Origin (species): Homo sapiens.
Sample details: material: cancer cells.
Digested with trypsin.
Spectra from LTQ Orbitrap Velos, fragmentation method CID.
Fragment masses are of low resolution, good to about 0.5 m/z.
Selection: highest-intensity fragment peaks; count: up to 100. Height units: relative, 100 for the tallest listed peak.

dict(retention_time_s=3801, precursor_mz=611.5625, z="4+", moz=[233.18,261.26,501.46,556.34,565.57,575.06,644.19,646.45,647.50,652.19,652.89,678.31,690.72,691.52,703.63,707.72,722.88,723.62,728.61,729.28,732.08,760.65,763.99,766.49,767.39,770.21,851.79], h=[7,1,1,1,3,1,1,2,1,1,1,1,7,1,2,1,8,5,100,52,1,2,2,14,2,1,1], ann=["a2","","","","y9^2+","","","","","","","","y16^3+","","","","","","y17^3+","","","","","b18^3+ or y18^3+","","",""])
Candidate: FINDQYEKYLQEEVNINRK
Conf.: 99%
Calculated monoisotopic mass: 2442.2179 Da; Share of listed intensity explained: 59%; Protein: Septin-9 (SEPTIN9, Q9UHD8); Residues: 382-400; Precursor neutral mass: 2442.221 Da; Stretches of unproven order: F1-I2, D4-L10, Q11-K19